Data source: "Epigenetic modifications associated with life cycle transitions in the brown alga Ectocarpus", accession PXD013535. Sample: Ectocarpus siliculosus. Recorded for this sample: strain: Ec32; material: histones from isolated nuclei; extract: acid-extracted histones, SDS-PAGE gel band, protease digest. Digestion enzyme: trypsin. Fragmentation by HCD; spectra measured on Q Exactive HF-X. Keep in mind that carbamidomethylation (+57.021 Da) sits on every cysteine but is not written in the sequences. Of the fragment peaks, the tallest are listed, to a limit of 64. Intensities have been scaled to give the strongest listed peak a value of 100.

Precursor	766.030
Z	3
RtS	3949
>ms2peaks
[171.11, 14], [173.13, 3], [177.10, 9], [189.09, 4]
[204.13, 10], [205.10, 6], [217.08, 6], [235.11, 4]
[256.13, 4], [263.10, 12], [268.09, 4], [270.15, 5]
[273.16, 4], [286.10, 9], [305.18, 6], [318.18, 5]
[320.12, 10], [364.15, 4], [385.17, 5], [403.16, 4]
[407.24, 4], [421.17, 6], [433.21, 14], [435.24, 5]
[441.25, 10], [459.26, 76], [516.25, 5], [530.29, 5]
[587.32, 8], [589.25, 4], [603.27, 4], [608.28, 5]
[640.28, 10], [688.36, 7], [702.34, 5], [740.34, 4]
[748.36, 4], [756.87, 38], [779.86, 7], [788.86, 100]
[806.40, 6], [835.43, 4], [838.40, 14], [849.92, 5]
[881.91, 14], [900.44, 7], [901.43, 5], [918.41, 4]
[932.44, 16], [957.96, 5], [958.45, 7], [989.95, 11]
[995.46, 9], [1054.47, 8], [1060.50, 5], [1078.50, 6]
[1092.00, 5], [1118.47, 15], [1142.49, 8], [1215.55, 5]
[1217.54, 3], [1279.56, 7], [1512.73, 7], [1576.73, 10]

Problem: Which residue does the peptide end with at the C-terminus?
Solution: It is lysine (K).

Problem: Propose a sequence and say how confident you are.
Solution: {"LGFDTSVPSLHM(+15.99)CFTGAPGTGK": "confident"}

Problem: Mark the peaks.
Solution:
171.11  b2
177.10  internal-GF-28
189.09  internal-TS
204.13  y2
205.10  internal-GF
235.11  internal-FD-28
256.13  internal-PGT
263.10  internal-FD
305.18  y3
318.18  b3
320.12  internal-GFD
364.15  internal-FDT
421.17  internal-GFDT
435.24  internal-PSLH
441.25  y5-18
459.26  y5
516.25  b5-18
530.29  y6
587.32  y7
603.27  b6-18
608.28  y12-64^2
640.28  y12^2
688.36  y8
702.34  b7-18
740.34  y14^2
756.87  y15-64^2
779.86  y15-18^2
788.86  y15^2
806.40  y16-64^2
835.43  y9
838.40  y16^2
849.92  y17-64^2
881.91  y17^2
900.44  y18-64^2
932.44  y18^2
957.96  y19-64^2
958.45  y19-64^2+i
989.95  y19^2
995.46  y10
1054.47  y20-18^2
1078.50  y11-64
1092.00  y21^2
1142.49  y11
1215.55  y12-64
1279.56  y12
1512.73  y15-64
1576.73  y15

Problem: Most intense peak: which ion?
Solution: Peak m/z 788.86 -> y15^2: the last 15 residues (PSLHMCFTGAPGTGK), charge 2+.

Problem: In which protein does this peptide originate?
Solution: CbbX protein (cbbX, D8LPQ0), residues 169 to 190.

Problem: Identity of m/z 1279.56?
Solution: Assignment for m/z 1279.56: y12, i.e. the last 12 residues (HMCFTGAPGTGK), charge 1+.

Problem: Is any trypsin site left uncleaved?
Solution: No missed cleavages.